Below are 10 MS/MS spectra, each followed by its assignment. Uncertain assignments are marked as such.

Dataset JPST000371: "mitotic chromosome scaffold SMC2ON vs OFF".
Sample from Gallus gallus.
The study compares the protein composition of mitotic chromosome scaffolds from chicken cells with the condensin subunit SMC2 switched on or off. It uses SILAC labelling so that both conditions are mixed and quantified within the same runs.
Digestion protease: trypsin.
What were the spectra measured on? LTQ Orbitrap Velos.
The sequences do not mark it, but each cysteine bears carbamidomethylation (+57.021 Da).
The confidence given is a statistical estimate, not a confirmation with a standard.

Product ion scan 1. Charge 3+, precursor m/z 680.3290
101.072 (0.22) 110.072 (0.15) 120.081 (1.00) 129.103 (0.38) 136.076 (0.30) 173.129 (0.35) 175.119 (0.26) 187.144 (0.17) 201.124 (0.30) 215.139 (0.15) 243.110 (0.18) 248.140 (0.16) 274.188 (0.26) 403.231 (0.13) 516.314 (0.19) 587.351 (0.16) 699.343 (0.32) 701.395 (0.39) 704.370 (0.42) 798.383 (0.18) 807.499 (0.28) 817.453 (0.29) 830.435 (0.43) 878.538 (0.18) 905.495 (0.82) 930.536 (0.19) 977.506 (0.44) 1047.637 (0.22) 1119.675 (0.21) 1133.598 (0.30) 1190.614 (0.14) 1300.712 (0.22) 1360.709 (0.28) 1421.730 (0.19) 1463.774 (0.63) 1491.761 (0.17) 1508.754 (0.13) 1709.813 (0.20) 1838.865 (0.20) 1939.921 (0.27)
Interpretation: VTEDEM(+15.99)KNVFENALEVR (firm)
Mass error: -1.2 ppm
Marked peaks:
101.072 (0.22)(?) 110.072 (0.15)(?) 120.081 (1.00)(immonium F) 129.103 (0.38)(?) 136.076 (0.30)(?) 173.129 (0.35)(a2) 175.119 (0.26)(y1) 187.144 (0.17)(?) 201.124 (0.30)(b2) 215.139 (0.15)(?) 243.110 (0.18)(?) 248.140 (0.16)(?) 274.188 (0.26)(y2) 403.231 (0.13)(y3) 516.314 (0.19)(y4) 587.351 (0.16)(y5) 699.343 (0.32)(?) 701.395 (0.39)(y6) 704.370 (0.42)(?) 798.383 (0.18)(?) 807.499 (0.28)(?) 817.453 (0.29)(?) 830.435 (0.43)(y7) 878.538 (0.18)(?) 905.495 (0.82)(?) 930.536 (0.19)(?) 977.506 (0.44)(y8) 1047.637 (0.22)(?) 1119.675 (0.21)(?) 1133.598 (0.30)(?) 1190.614 (0.14)(y10) 1300.712 (0.22)(y11-H2O) 1360.709 (0.28)(?) 1421.730 (0.19)(?) 1463.774 (0.63)(?) 1491.761 (0.17)(?) 1508.754 (0.13)(?) 1709.813 (0.20)(y14) 1838.865 (0.20)(y15) 1939.921 (0.27)(y16)

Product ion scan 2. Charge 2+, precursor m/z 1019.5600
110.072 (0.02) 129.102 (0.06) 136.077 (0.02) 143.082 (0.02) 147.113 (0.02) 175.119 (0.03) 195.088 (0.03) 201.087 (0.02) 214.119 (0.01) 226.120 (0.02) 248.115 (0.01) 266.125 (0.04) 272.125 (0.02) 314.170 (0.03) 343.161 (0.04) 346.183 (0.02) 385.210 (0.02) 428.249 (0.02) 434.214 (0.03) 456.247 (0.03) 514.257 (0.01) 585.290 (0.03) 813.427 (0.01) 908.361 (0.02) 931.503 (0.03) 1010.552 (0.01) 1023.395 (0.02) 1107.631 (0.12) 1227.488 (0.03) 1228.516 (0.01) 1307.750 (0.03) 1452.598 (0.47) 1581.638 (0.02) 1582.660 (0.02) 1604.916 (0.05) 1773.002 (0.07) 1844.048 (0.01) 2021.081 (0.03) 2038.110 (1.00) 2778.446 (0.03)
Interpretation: HGAPAPTVTVPAPQAAAAAALR (good)
Mass error: -3.2 ppm
Marked peaks:
110.072 (0.02)(immonium H) 129.102 (0.06)(?) 136.077 (0.02)(?) 143.082 (0.02)(?) 147.113 (0.02)(?) 175.119 (0.03)(y1) 195.088 (0.03)(b2) 201.087 (0.02)(?) 214.119 (0.01)(?) 226.120 (0.02)(?) 248.115 (0.01)(b3-H2O) 266.125 (0.04)(b3) 272.125 (0.02)(?) 314.170 (0.03)(?) 343.161 (0.04)(?) 346.183 (0.02)(?) 385.210 (0.02)(?) 428.249 (0.02)(?) 434.214 (0.03)(b5) 456.247 (0.03)(?) 514.257 (0.01)(?) 585.290 (0.03)(?) 813.427 (0.01)(?) 908.361 (0.02)(?) 931.503 (0.03)(b10) 1010.552 (0.01)(parent-H2O 2+) 1023.395 (0.02)(?) 1107.631 (0.12)(y12) 1227.488 (0.03)(?) 1228.516 (0.01)(?) 1307.750 (0.03)(y14) 1452.598 (0.47)(?) 1581.638 (0.02)(?) 1582.660 (0.02)(?) 1604.916 (0.05)(y17) 1773.002 (0.07)(y19) 1844.048 (0.01)(y20) 2021.081 (0.03)(?) 2038.110 (1.00)(?) 2778.446 (0.03)(?)

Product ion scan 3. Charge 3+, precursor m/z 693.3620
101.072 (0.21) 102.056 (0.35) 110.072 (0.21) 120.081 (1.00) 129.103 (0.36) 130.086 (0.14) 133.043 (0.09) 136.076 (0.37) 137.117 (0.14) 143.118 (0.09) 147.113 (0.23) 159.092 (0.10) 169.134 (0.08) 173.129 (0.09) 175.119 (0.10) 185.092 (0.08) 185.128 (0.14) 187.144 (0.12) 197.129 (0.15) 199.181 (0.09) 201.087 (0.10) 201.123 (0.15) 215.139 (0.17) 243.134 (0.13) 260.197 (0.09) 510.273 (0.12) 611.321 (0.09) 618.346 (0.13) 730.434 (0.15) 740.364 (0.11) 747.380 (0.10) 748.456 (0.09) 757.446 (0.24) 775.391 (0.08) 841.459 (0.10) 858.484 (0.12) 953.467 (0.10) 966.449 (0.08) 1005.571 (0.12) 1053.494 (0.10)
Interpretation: MAPVITEETTFQLEDIIK (good)
Mass error: -0.5 ppm
Marked peaks:
101.072 (0.21)(immonium Q) 102.056 (0.35)(immonium E) 110.072 (0.21)(?) 120.081 (1.00)(immonium F) 129.103 (0.36)(y1-H2O) 130.086 (0.14)(y1-NH3) 133.043 (0.09)(?) 136.076 (0.37)(?) 137.117 (0.14)(?) 143.118 (0.09)(?) 147.113 (0.23)(y1) 159.092 (0.10)(?) 169.134 (0.08)(?) 173.129 (0.09)(?) 175.119 (0.10)(?) 185.092 (0.08)(?) 185.128 (0.14)(?) 187.144 (0.12)(y3 2+) 197.129 (0.15)(?) 199.181 (0.09)(?) 201.087 (0.10)(?) 201.123 (0.15)(?) 215.139 (0.17)(?) 243.134 (0.13)(?) 260.197 (0.09)(y2) 510.273 (0.12)(?) 611.321 (0.09)(?) 618.346 (0.13)(?) 730.434 (0.15)(y6) 740.364 (0.11)(?) 747.380 (0.10)(?) 748.456 (0.09)(?) 757.446 (0.24)(?) 775.391 (0.08)(y13-NH3 2+) 841.459 (0.10)(?) 858.484 (0.12)(?) 953.467 (0.10)(?) 966.449 (0.08)(?) 1005.571 (0.12)(y8) 1053.494 (0.10)(?)

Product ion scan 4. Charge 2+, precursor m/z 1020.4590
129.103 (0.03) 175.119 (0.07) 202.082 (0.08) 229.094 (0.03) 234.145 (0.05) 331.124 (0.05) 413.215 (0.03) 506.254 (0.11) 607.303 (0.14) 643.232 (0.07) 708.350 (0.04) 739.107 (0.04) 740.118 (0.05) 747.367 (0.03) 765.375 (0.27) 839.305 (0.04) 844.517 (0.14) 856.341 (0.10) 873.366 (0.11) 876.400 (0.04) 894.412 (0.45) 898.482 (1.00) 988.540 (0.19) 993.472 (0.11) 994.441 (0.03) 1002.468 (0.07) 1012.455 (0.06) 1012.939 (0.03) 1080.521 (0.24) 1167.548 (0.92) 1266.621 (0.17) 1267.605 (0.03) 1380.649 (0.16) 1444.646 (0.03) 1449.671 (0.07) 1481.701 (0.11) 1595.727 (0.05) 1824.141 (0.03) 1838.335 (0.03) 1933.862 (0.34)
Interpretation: SNENNTNVSSVEGTTGNTSK (firm)
Mass error: -0.2 ppm
Marked peaks:
129.103 (0.03)(y1-H2O) 175.119 (0.07)(?) 202.082 (0.08)(b2) 229.094 (0.03)(int(NN)) 234.145 (0.05)(y2) 331.124 (0.05)(b3) 413.215 (0.03)(?) 506.254 (0.11)(y5) 607.303 (0.14)(y6) 643.232 (0.07)(b6-NH3) 708.350 (0.04)(y7) 739.107 (0.04)(?) 740.118 (0.05)(?) 747.367 (0.03)(y8-H2O) 765.375 (0.27)(y8) 839.305 (0.04)(?) 844.517 (0.14)(?) 856.341 (0.10)(b8-NH3) 873.366 (0.11)(b8) 876.400 (0.04)(y9-H2O) 894.412 (0.45)(y9) 898.482 (1.00)(?) 988.540 (0.19)(?) 993.472 (0.11)(y10) 994.441 (0.03)(?) 1002.468 (0.07)(?) 1012.455 (0.06)(?) 1012.939 (0.03)(?) 1080.521 (0.24)(y11) 1167.548 (0.92)(y12) 1266.621 (0.17)(y13) 1267.605 (0.03)(?) 1380.649 (0.16)(y14) 1444.646 (0.03)(?) 1449.671 (0.07)(?) 1481.701 (0.11)(y15) 1595.727 (0.05)(y16) 1824.141 (0.03)(?) 1838.335 (0.03)(?) 1933.862 (0.34)(?)

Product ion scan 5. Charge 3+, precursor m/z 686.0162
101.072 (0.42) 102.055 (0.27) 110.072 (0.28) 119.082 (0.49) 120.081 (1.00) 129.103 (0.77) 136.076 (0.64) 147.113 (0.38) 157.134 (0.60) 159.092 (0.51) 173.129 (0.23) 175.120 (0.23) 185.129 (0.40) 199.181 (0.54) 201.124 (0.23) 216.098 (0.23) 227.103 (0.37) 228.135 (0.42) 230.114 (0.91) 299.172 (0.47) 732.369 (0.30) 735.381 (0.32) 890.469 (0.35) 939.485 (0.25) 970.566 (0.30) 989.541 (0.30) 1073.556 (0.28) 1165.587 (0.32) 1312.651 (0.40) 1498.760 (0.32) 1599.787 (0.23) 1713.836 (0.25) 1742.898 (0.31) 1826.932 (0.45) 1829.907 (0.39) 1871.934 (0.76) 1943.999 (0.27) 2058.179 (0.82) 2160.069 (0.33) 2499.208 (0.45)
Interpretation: TQLNTSVFGSLQNFKEDK (good)
Mass error: -0.2 ppm
Marked peaks:
101.072 (0.42)(immonium Q) 102.055 (0.27)(immonium E) 110.072 (0.28)(?) 119.082 (0.49)(?) 120.081 (1.00)(immonium F) 129.103 (0.77)(y1-H2O) 136.076 (0.64)(?) 147.113 (0.38)(y1) 157.134 (0.60)(?) 159.092 (0.51)(?) 173.129 (0.23)(?) 175.120 (0.23)(?) 185.129 (0.40)(?) 199.181 (0.54)(?) 201.124 (0.23)(?) 216.098 (0.23)(?) 227.103 (0.37)(?) 228.135 (0.42)(?) 230.114 (0.91)(b2) 299.172 (0.47)(?) 732.369 (0.30)(?) 735.381 (0.32)(?) 890.469 (0.35)(?) 939.485 (0.25)(?) 970.566 (0.30)(?) 989.541 (0.30)(?) 1073.556 (0.28)(?) 1165.587 (0.32)(y10) 1312.651 (0.40)(y11) 1498.760 (0.32)(y13) 1599.787 (0.23)(y14) 1713.836 (0.25)(y15) 1742.898 (0.31)(?) 1826.932 (0.45)(y16) 1829.907 (0.39)(?) 1871.934 (0.76)(?) 1943.999 (0.27)(?) 2058.179 (0.82)(?) 2160.069 (0.33)(?) 2499.208 (0.45)(?)

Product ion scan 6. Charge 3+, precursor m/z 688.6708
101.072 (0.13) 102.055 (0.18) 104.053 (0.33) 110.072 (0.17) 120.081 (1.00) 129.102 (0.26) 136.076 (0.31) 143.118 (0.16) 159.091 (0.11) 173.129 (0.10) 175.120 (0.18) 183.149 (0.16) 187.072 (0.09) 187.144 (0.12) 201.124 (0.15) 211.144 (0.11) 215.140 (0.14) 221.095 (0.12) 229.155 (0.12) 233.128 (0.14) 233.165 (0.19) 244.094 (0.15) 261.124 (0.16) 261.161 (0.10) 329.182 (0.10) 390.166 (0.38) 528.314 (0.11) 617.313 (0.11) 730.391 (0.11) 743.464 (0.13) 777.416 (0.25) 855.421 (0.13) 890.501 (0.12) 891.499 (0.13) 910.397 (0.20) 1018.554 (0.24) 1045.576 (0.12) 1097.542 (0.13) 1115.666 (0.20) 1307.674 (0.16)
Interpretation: TNGKDPELLEPIPYEFMA (tentative)
Marked peaks:
101.072 (0.13)(?) 102.055 (0.18)(immonium E) 104.053 (0.33)(immonium M) 110.072 (0.17)(?) 120.081 (1.00)(immonium F) 129.102 (0.26)(?) 136.076 (0.31)(immonium Y) 143.118 (0.16)(?) 159.091 (0.11)(?) 173.129 (0.10)(?) 175.120 (0.18)(?) 183.149 (0.16)(?) 187.072 (0.09)(?) 187.144 (0.12)(?) 201.124 (0.15)(?) 211.144 (0.11)(?) 215.140 (0.14)(?) 221.095 (0.12)(y2) 229.155 (0.12)(?) 233.128 (0.14)(?) 233.165 (0.19)(?) 244.094 (0.15)(?) 261.124 (0.16)(?) 261.161 (0.10)(?) 329.182 (0.10)(?) 390.166 (0.38)(int(PYE)) 528.314 (0.11)(?) 617.313 (0.11)(?) 730.391 (0.11)(?) 743.464 (0.13)(?) 777.416 (0.25)(?) 855.421 (0.13)(b8) 890.501 (0.12)(?) 891.499 (0.13)(?) 910.397 (0.20)(?) 1018.554 (0.24)(?) 1045.576 (0.12)(?) 1097.542 (0.13)(b10) 1115.666 (0.20)(?) 1307.674 (0.16)(b12)

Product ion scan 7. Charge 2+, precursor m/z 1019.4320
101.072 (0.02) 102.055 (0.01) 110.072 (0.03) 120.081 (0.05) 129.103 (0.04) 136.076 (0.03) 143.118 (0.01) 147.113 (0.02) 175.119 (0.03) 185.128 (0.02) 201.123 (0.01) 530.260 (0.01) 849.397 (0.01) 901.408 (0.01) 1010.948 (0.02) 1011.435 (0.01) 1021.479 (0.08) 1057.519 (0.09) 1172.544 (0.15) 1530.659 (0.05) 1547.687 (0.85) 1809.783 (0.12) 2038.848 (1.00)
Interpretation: (+42.01)-ADFDPYDDRAYSSFGGGR (good)
Mass error: -0.3 ppm
Marked peaks:
101.072 (0.02)(?) 102.055 (0.01)(?) 110.072 (0.03)(?) 120.081 (0.05)(immonium F) 129.103 (0.04)(?) 136.076 (0.03)(immonium Y) 143.118 (0.01)(?) 147.113 (0.02)(?) 175.119 (0.03)(y1) 185.128 (0.02)(?) 201.123 (0.01)(?) 530.260 (0.01)(?) 849.397 (0.01)(?) 901.408 (0.01)(y9) 1010.948 (0.02)(?) 1011.435 (0.01)(?) 1021.479 (0.08)(?) 1057.519 (0.09)(y10) 1172.544 (0.15)(y11) 1530.659 (0.05)(y14-NH3) 1547.687 (0.85)(y14) 1809.783 (0.12)(y16) 2038.848 (1.00)(?)

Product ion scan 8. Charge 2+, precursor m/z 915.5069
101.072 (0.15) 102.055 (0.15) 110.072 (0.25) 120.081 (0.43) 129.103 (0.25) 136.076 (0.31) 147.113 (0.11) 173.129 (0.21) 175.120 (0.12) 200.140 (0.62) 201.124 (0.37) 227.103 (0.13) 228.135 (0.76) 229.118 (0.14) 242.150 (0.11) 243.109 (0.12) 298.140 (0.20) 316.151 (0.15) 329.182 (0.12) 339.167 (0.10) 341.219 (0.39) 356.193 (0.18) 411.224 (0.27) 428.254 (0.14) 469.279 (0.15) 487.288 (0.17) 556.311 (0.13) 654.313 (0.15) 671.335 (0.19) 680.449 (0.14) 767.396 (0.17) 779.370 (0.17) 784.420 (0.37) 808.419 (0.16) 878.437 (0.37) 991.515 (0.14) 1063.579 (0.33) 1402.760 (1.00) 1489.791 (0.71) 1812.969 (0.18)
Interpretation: NLISPELGVVFLNASEK (good)
Mass error: +3.2 ppm
Marked peaks:
101.072 (0.15)(?) 102.055 (0.15)(immonium E) 110.072 (0.25)(?) 120.081 (0.43)(immonium F) 129.103 (0.25)(y1-H2O) 136.076 (0.31)(?) 147.113 (0.11)(y1) 173.129 (0.21)(int(IS-CO)) 175.120 (0.12)(?) 200.140 (0.62)(a2) 201.124 (0.37)(int(IS)) 227.103 (0.13)(int(PE)) 228.135 (0.76)(b2) 229.118 (0.14)(?) 242.150 (0.11)(?) 243.109 (0.12)(?) 298.140 (0.20)(?) 316.151 (0.15)(?) 329.182 (0.12)(?) 339.167 (0.10)(?) 341.219 (0.39)(b3) 356.193 (0.18)(?) 411.224 (0.27)(b4-NH3) 428.254 (0.14)(b4) 469.279 (0.15)(?) 487.288 (0.17)(?) 556.311 (0.13)(?) 654.313 (0.15)(?) 671.335 (0.19)(?) 680.449 (0.14)(?) 767.396 (0.17)(?) 779.370 (0.17)(?) 784.420 (0.37)(?) 808.419 (0.16)(y7) 878.437 (0.37)(?) 991.515 (0.14)(?) 1063.579 (0.33)(y10) 1402.760 (1.00)(y13) 1489.791 (0.71)(y14) 1812.969 (0.18)(?)

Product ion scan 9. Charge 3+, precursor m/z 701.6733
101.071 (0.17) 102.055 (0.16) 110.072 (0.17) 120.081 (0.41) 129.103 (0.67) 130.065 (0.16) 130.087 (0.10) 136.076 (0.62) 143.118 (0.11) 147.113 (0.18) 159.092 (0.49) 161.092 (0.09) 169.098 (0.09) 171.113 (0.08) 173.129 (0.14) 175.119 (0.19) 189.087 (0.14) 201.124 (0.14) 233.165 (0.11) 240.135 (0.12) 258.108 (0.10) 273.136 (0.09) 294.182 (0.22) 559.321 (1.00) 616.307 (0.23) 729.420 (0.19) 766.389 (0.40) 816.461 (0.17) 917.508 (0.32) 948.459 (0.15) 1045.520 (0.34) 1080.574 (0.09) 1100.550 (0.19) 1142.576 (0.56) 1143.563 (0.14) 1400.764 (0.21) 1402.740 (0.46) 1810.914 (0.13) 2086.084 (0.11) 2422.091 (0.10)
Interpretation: TSSMSSLNNTYTSGIPSSLR (good)
Mass error: +1.5 ppm
Marked peaks:
101.071 (0.17)(?) 102.055 (0.16)(?) 110.072 (0.17)(?) 120.081 (0.41)(?) 129.103 (0.67)(?) 130.065 (0.16)(?) 130.087 (0.10)(?) 136.076 (0.62)(immonium Y) 143.118 (0.11)(?) 147.113 (0.18)(?) 159.092 (0.49)(?) 161.092 (0.09)(a2) 169.098 (0.09)(?) 171.113 (0.08)(?) 173.129 (0.14)(?) 175.119 (0.19)(y1) 189.087 (0.14)(b2) 201.124 (0.14)(?) 233.165 (0.11)(?) 240.135 (0.12)(?) 258.108 (0.10)(b3-H2O) 273.136 (0.09)(?) 294.182 (0.22)(?) 559.321 (1.00)(y5) 616.307 (0.23)(?) 729.420 (0.19)(y7) 766.389 (0.40)(?) 816.461 (0.17)(y8) 917.508 (0.32)(y9) 948.459 (0.15)(?) 1045.520 (0.34)(?) 1080.574 (0.09)(y10) 1100.550 (0.19)(?) 1142.576 (0.56)(?) 1143.563 (0.14)(?) 1400.764 (0.21)(?) 1402.740 (0.46)(?) 1810.914 (0.13)(?) 2086.084 (0.11)(?) 2422.091 (0.10)(?)

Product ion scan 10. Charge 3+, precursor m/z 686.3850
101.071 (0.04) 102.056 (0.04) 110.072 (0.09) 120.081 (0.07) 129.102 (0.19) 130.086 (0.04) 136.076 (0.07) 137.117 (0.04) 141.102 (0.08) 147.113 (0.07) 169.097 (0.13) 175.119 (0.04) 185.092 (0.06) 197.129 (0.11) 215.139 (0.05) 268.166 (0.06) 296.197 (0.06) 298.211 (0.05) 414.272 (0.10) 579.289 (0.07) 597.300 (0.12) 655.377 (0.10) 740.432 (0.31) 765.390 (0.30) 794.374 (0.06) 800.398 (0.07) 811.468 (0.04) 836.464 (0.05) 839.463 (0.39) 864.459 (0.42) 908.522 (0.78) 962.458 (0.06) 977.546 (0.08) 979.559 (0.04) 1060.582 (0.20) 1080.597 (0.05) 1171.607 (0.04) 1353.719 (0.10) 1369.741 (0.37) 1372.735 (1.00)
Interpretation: SLHSTAPAVLTAPAPTQPVAK (firm)
Mass error: +0.7 ppm
Marked peaks:
101.071 (0.04)(immonium Q) 102.056 (0.04)(?) 110.072 (0.09)(immonium H) 120.081 (0.07)(?) 129.102 (0.19)(y1-H2O) 130.086 (0.04)(y1-NH3) 136.076 (0.07)(?) 137.117 (0.04)(?) 141.102 (0.08)(int(AP-CO)) 147.113 (0.07)(y1) 169.097 (0.13)(int(AP)) 175.119 (0.04)(?) 185.092 (0.06)(?) 197.129 (0.11)(int(PV)) 215.139 (0.05)(int(LT)) 268.166 (0.06)(int(PAV)) 296.197 (0.06)(?) 298.211 (0.05)(?) 414.272 (0.10)(y4) 579.289 (0.07)(b6-H2O) 597.300 (0.12)(b6) 655.377 (0.10)(?) 740.432 (0.31)(y7) 765.390 (0.30)(b8) 794.374 (0.06)(?) 800.398 (0.07)(?) 811.468 (0.04)(y8) 836.464 (0.05)(a9) 839.463 (0.39)(?) 864.459 (0.42)(b9) 908.522 (0.78)(y9) 962.458 (0.06)(?) 977.546 (0.08)(b10) 979.559 (0.04)(y10) 1060.582 (0.20)(b11-H2O) 1080.597 (0.05)(y11) 1171.607 (0.04)(?) 1353.719 (0.10)(?) 1369.741 (0.37)(?) 1372.735 (1.00)(?)